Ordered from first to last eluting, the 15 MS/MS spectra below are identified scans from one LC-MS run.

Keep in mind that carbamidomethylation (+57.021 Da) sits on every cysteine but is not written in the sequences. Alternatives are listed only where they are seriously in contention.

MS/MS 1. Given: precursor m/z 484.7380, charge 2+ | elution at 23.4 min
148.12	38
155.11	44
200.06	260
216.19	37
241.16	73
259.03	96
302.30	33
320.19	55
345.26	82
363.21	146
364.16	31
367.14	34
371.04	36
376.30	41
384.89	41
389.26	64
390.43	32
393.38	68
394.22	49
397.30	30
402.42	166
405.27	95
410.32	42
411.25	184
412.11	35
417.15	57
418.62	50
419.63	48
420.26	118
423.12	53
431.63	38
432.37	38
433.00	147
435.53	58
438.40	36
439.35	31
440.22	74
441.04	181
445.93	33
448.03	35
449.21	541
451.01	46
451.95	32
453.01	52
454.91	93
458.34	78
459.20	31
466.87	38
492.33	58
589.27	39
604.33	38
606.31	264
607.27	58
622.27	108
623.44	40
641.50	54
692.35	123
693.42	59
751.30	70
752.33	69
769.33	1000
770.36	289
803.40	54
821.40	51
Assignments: 769.33 [y6]; 449.21 [y7^2+]; 770.36 [y6 isotope]; 606.31 [y5]; 200.06 [b2]; 411.25 [b7^2+]; 363.21 [b3]; 692.35 [b6]; 259.03 [y2-18]; 405.27 [y3]; 345.26 [b3-18]; 751.30 [y6-18]; 693.42 [b6 isotope]; 607.27 [y5 isotope]; 803.40 [b7-18]; 821.40 [b7]; 589.27 [y5-17]; 148.12 [y1]; 364.16 [b3 isotope]
Shortlist:
#1 AKYNSKEE	0.99

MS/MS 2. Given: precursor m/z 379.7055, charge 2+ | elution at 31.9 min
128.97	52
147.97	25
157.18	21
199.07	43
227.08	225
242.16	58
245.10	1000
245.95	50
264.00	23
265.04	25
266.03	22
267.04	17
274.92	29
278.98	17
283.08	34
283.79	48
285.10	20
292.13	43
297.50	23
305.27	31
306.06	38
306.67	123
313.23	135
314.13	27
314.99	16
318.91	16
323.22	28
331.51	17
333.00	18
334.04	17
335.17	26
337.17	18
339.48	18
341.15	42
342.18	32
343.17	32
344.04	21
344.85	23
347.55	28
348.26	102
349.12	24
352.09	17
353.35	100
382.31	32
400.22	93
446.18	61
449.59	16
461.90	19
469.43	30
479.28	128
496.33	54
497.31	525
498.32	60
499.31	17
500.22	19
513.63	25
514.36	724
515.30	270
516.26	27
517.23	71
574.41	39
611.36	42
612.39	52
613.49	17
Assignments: 245.10 [y2]; 514.36 [b5]; 497.31 [b5-17]; 515.30 [b5 isotope]; 227.08 [y2-18]; 313.23 [b3]; 306.67 [b6^2+ or y6-18^2+]; 400.22 [b4]; 517.23 [y5]; 446.18 [y4]; 498.32 [b5-17 isotope]; 242.16 [b2]; 496.33 [b5-18]; 612.39 [y6-18]; 341.15 [y3-18]; 611.36 [b6]; 382.31 [b4-18]; 147.97 [y1]; 613.49 [y6-18 isotope]
Shortlist:
#1 KLASNPE	0.99

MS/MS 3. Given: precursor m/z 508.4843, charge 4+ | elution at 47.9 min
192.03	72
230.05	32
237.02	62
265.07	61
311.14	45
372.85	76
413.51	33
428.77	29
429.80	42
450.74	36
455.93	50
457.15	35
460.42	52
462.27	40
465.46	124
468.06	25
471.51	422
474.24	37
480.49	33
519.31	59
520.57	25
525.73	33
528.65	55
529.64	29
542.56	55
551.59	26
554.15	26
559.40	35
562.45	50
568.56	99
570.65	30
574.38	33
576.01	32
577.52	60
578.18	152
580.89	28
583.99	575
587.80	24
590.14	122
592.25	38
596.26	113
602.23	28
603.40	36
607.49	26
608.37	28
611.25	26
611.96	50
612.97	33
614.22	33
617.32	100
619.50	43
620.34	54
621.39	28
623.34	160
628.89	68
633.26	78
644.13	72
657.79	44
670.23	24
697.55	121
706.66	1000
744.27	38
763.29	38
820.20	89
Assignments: 706.66 [y12^2+]; 583.99 [y15-18^3+ or y15-17^3+]; 471.51 [y12^3+]; 578.18 [y10^2+]; 465.46 [y12-18^3+]; 697.55 [y12-18^2+]; 820.20 [y14^2+]; 265.07 [b2]; 620.34 [b5]; 311.14 [y2]; 621.39 [b5 isotope]
Shortlist:
#1 YTQNIPCPRAGHSHTYE	0.99

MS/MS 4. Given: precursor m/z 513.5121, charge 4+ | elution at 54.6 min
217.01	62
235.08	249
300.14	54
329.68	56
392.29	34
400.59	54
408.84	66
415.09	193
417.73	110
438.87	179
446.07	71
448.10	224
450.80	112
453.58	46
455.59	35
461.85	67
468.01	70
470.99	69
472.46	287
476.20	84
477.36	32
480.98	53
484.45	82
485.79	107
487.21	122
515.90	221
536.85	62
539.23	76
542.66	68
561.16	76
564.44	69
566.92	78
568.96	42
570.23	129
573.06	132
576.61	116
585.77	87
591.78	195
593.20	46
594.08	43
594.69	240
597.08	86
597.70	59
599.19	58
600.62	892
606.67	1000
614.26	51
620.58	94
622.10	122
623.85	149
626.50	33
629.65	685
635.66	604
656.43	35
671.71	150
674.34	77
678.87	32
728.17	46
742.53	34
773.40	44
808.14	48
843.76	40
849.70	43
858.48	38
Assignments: 606.67 [b16^3+]; 635.66 [b17^3+]; 235.08 [y2]; 448.10 [b12^3+]; 415.09 [b11^3+]; 671.71 [b12^2+]; 622.10 [b11^2+]; 485.79 [b13^3+]; 597.08 [y5]; 484.45 [b9-18^2+]; 808.14 [b14^2+]; 858.48 [b15^2+]; 742.53 [y13^2+]
Shortlist:
#1 GLKRLSKSDPCVLCTTSE	0.99

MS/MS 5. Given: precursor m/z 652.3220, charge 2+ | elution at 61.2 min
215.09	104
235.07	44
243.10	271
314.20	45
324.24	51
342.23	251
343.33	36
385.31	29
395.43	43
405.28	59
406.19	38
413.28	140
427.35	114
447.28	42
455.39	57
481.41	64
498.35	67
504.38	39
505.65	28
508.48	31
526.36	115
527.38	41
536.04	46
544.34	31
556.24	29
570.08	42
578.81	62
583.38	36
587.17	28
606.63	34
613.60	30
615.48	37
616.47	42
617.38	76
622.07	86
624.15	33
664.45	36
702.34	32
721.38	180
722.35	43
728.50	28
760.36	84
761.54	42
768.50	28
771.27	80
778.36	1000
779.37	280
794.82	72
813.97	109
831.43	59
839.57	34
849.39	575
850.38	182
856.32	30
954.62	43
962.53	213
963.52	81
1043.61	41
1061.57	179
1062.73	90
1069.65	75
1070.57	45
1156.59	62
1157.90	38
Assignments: 778.36 [y8]; 849.39 [y9]; 779.37 [y8 isotope]; 243.10 [b2]; 342.23 [b3]; 962.53 [y10]; 850.38 [y9 isotope]; 721.38 [y7]; 1061.57 [y11]; 526.36 [b5]; 427.35 [a4]; 215.09 [a2]; 1062.73 [y11 isotope]; 760.36 [y8-18]; 963.52 [y10 isotope]; 1069.65 [b11]; 498.35 [a5]; 1156.59 [b12]; 831.43 [y9-18]; 455.39 [b4]; 324.24 [b3-18]; 1070.57 [b11 isotope]; 314.20 [a3]; 235.07 [y2]; 722.35 [y7 isotope]; 954.62 [b10]; 761.54 [y8-18 isotope]; 527.38 [b5 isotope]; 1043.61 [y11-18]; 583.38 [b6]; 664.45 [y6]; 839.57 [b9]; 508.48 [b5-18]; 768.50 [b8]
Shortlist:
#1 IEVLAGGKADDSE	0.99

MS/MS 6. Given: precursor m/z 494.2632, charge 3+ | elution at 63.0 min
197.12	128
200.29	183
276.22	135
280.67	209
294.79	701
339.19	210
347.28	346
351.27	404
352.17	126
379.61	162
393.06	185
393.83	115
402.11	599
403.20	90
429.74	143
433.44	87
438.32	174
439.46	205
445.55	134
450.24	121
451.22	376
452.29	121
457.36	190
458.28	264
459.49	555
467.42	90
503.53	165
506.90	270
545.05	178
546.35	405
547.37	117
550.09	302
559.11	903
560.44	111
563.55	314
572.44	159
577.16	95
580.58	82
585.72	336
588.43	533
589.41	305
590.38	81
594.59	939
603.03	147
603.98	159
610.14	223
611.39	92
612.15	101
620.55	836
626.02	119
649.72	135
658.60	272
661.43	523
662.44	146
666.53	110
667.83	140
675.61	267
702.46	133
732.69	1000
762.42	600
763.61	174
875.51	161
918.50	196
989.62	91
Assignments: 594.59 [b11-18^2+]; 620.55 [y11^2+]; 762.42 [y7]; 459.49 [b8-18^2+]; 588.43 [b5-18]; 661.43 [y6]; 546.35 [y5]; 347.28 [y3]; 563.55 [y10^2+]; 658.60 [b12-18^2+]; 506.90 [y9^2+]; 458.28 [y4-17]; 339.19 [b3-17]; 457.36 [y4-18]; 763.61 [y7 isotope]; 438.32 [y8^2+]; 875.51 [y8]; 662.44 [y6 isotope]; 276.22 [y2]; 547.37 [y5 isotope]
Shortlist:
#1 QLNLHLTDAQAKE	0.99

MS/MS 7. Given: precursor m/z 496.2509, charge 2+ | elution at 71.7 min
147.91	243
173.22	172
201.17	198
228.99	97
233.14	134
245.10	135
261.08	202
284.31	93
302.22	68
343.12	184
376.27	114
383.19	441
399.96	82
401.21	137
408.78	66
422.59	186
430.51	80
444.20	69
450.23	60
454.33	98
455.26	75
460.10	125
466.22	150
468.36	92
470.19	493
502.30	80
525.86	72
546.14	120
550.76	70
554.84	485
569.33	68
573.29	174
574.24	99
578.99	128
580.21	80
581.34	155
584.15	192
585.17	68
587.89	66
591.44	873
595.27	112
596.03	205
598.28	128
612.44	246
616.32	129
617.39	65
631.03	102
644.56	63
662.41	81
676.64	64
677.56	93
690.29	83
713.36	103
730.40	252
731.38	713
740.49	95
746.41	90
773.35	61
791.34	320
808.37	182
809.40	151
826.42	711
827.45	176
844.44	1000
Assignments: 844.44 [b8]; 591.44 [y5]; 731.38 [b7]; 826.42 [b8-18]; 383.19 [b4-18]; 791.34 [y7]; 147.91 [y1]; 261.08 [y2]; 201.17 [b2]; 573.29 [y5-18]; 401.21 [b4]; 616.32 [b6]; 598.28 [b6-18]; 376.27 [y3]; 713.36 [b7-18]; 690.29 [y6]; 502.30 [b5]; 302.22 [b3]; 617.39 [b6 isotope]; 773.35 [y7-18]
Shortlist:
#1 TVTVTNDLE	0.99

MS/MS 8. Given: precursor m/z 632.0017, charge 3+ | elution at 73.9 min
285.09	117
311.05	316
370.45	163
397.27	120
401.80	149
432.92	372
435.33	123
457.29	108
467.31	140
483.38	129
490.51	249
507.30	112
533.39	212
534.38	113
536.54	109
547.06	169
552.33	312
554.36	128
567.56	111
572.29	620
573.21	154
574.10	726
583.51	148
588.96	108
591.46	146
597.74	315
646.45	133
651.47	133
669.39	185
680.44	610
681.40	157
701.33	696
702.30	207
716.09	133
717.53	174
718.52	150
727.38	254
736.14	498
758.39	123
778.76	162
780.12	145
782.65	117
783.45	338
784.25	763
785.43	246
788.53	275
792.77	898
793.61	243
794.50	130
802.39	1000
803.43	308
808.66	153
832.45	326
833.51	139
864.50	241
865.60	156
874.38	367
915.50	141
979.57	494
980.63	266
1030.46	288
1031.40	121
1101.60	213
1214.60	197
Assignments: 802.39 [b7]; 792.77 [b14^2+]; 701.33 [b6]; 572.29 [b5]; 680.44 [y5]; 736.14 [b13^2+]; 979.57 [y8]; 432.92 [y7^2+]; 874.38 [b15^2+]; 783.45 [b14-18^2+]; 311.05 [y2]; 597.74 [y10^2+]; 552.33 [y4]; 803.43 [b7 isotope]; 1030.46 [b9]; 980.63 [y8 isotope]; 490.51 [y8^2+]; 864.50 [y7]; 1101.60 [b10]; 702.30 [b6 isotope]; 1214.60 [b11]; 547.06 [y9^2+ or y14^3+]; 681.40 [y5 isotope]; 865.60 [y7 isotope]; 573.21 [b5 isotope]; 401.80 [b7^2+]; 915.50 [b8]; 554.36 [b5-18]; 1031.40 [b9 isotope]; 397.27 [y6^2+]; 457.29 [b4]
Shortlist:
#1 RVSNDETIDAIKKIYE	0.99

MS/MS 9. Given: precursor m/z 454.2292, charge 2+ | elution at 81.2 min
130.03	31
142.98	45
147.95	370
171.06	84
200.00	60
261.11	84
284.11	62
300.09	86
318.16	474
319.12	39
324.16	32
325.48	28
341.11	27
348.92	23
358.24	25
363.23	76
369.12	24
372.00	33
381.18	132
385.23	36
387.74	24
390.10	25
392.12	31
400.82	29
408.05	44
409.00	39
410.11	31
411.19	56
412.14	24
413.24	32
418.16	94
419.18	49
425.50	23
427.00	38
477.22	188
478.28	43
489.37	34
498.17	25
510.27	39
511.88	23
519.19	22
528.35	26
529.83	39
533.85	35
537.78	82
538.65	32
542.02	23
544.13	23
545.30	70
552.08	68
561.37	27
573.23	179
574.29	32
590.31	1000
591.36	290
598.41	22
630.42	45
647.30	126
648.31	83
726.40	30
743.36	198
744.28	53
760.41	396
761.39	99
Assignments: 590.31 [b5]; 318.16 [y3]; 760.41 [b7]; 147.95 [y1]; 591.36 [b5 isotope]; 743.36 [b7-17]; 477.22 [b4]; 573.23 [b5-17]; 647.30 [b6]; 761.39 [b7 isotope]; 300.09 [y3-18]; 261.11 [y2]; 363.23 [b3]; 545.30 [y5]; 744.28 [b7-17 isotope]; 478.28 [b4 isotope]; 574.29 [b5-17 isotope]; 413.24 [y4-18]; 130.03 [y1-18]
Shortlist:
#1 AQYNIGIE	0.99

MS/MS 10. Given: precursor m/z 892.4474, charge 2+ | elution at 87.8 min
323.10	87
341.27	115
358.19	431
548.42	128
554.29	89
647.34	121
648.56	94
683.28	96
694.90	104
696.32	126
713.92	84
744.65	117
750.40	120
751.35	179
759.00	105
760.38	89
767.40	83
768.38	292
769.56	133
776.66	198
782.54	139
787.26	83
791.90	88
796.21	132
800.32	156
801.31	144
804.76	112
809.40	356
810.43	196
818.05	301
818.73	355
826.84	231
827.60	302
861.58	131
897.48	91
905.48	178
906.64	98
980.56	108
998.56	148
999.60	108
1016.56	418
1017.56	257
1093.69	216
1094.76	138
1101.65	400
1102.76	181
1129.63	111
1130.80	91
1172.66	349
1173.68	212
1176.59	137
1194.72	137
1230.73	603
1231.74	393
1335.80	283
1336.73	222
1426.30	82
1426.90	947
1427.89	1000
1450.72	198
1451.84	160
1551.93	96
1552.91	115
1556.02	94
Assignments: 1427.89 [y13 isotope]; 1426.90 [y13]; 1230.73 [y11]; 358.19 [b3]; 1016.56 [y9]; 1101.65 [b10]; 1231.74 [y11 isotope]; 1172.66 [b11]; 768.38 [b7]; 1335.80 [b12]; 1017.56 [y9 isotope]; 1336.73 [b12 isotope]; 1173.68 [b11 isotope]; 1450.72 [b13]; 776.66 [b14^2+]; 1102.76 [b10 isotope]; 751.35 [b7-17]; 905.48 [b8]; 1451.84 [b13 isotope]; 998.56 [y9-18]; 782.54 [y7]; 769.56 [b7 isotope]; 750.40 [b7-18]; 1552.91 [b14 isotope]; 1129.63 [y10]; 999.60 [y9-18 isotope]; 906.64 [b8 isotope]; 1551.93 [b14]; 683.28 [y6]; 1130.80 [y10 isotope]; 554.29 [b5]; 713.92 [y13^2+]
Shortlist:
#1 NNEPVTLHPVAYDTTI	0.99

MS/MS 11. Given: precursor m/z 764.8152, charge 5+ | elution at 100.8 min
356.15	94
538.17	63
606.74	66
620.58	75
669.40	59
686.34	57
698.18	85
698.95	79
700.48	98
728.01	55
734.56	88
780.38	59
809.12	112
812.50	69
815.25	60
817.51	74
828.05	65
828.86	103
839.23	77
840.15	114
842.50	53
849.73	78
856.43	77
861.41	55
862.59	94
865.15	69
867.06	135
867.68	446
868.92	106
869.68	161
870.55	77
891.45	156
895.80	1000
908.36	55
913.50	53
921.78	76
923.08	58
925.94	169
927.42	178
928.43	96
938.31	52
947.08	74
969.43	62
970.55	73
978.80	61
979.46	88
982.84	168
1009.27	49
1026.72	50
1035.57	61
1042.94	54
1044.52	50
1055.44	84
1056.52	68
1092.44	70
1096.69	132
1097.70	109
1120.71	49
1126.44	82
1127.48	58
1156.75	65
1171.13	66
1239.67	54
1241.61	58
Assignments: 927.42 [y8]; 925.94 [y17^2+]; 1096.69 [y20^2+]; 809.12 [b22^3+]; 700.48 [b13^2+]; 928.43 [y8 isotope]; 356.15 [b3]; 1055.44 [y9]; 1126.44 [y10]; 1056.52 [y9 isotope]; 1156.75 [b21^2+]; 669.40 [b6]; 1127.48 [y10 isotope]; 1241.61 [b23^2+]; 1239.67 [y11]
Shortlist:
#1 NKILSIRDTGIGMTKNDLINNLGVIAKSGTKQFME	0.90

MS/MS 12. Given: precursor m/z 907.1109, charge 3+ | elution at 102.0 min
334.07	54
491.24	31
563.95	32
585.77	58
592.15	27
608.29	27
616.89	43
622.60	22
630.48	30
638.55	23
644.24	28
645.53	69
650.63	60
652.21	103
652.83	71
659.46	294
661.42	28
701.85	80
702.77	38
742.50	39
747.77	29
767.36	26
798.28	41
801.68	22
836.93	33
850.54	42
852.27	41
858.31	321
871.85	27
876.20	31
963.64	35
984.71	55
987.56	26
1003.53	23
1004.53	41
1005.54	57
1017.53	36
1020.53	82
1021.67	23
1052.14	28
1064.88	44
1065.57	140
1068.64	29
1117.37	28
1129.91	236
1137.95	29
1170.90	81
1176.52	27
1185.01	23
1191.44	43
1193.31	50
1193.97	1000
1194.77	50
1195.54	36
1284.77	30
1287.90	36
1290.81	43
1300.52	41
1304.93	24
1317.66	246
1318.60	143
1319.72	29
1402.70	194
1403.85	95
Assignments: 1193.97 [b22^2+]; 858.31 [y15^2+ or b23^3+]; 659.46 [y11^2+]; 1317.66 [y11]; 1129.91 [b21^2+]; 1402.70 [b13]; 1318.60 [y11 isotope]; 652.21 [b12^2+]; 1403.85 [b13 isotope]; 1020.53 [y8]; 701.85 [b13^2+]; 334.07 [y2]; 1004.53 [b9]; 1300.52 [y11-17]; 742.50 [b7]; 1021.67 [y8 isotope]
Shortlist:
#1 KSNAIDLYVLDAVPAEGSEREQWE	0.99

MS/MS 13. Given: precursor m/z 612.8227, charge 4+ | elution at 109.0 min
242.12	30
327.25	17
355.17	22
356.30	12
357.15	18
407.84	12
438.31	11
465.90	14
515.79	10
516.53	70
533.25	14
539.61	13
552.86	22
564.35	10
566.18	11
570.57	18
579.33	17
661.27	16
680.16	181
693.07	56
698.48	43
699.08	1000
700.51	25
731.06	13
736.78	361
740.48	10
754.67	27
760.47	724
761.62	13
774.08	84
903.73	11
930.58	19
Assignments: 699.08 [y18^3+]; 760.47 [b15^2+]; 736.78 [y19^3+]; 680.16 [y17^3+]; 242.12 [b3]; 355.17 [b4]
Shortlist:
#1 GIAIGGDRYPGTTFIDHLIRFE	0.90

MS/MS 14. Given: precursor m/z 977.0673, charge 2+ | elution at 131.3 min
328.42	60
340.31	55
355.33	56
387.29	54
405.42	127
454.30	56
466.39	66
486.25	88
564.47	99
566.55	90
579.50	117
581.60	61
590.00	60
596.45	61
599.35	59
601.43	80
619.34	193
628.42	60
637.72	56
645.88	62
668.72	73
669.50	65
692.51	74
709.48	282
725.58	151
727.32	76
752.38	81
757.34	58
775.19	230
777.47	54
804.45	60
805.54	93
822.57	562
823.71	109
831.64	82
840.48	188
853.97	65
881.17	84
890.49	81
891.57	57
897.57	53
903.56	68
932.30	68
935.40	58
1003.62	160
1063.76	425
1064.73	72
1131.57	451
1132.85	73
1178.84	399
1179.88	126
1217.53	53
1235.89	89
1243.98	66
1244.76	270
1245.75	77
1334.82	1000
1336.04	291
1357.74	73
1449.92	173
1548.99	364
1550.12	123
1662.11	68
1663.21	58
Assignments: 1334.82 [b12]; 822.57 [b7]; 1131.57 [y11]; 1063.76 [b9]; 1178.84 [b10]; 1548.99 [b14]; 709.48 [b6]; 1244.76 [y12]; 775.19 [b14^2+]; 619.34 [y6]; 1449.92 [b13]; 1003.62 [y10]; 725.58 [b13^2+]; 405.42 [y4]; 1179.88 [b10 isotope]; 1550.12 [b14 isotope]; 579.50 [b5-17]; 823.71 [b7 isotope]; 805.54 [b7-17]; 566.55 [y11^2+]; 1235.89 [b11]; 486.25 [y5-18]; 831.64 [b15^2+]; 890.49 [y9]; 601.43 [y6-18]; 1245.75 [y12 isotope]; 692.51 [b6-17]; 1357.74 [y13]; 1064.73 [b9 isotope]; 1662.11 [b15]; 903.56 [b17^2+]; 596.45 [b5]; 590.00 [b10^2+]; 804.45 [b7-18]; 757.34 [y8-18]; 1663.21 [b15 isotope]; 891.57 [y9 isotope]; 340.31 [b3]; 387.29 [y4-18]
Shortlist:
#1 LLLQQLLKLDGVDVLGSE	0.99

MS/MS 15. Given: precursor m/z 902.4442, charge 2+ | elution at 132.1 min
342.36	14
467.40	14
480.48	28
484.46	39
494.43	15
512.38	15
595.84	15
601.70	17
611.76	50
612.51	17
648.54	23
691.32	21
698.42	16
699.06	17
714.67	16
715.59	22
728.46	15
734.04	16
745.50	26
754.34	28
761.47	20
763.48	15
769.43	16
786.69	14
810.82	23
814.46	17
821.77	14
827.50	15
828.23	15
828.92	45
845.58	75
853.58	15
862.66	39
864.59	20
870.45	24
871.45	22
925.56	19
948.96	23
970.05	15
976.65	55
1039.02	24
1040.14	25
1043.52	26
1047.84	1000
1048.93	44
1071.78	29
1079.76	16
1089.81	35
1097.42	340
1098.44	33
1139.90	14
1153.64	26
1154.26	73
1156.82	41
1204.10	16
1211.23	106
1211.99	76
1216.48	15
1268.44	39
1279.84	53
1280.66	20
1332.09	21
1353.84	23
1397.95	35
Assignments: 845.58 [y7-17]; 976.65 [y8]; 1156.82 [b10]; 862.66 [y7]; 1089.81 [y9]; 1397.95 [b12]; 1071.78 [y9-18]; 648.54 [y5]; 715.59 [b6]; 761.47 [y6]
Shortlist:
#1 TQQEDLLNTLLQQME	0.90

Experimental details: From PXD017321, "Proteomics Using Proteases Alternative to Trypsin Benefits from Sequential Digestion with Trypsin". The specimen is from Schizosaccharomyces pombe OY26. Cells lysed in RIPA with protease inhibitors, short in-gel run on 4-12% Bis-Tris gel, reduction/alkylation, in-gel digestion (AspN or GluC, 16 h), C18 StageTip desalting; nanoLC C18 110 min gradient, Orbitrap Elite, top-20 CID in ion trap. Conditions of this sample: strain: oy26; material: whole cell lysate; extract: in-gel digest with GluC. The proteins were cleaved with Glu-C. Setup: LTQ Orbitrap Elite, CID. Fragment tolerance: 0.5 m/z.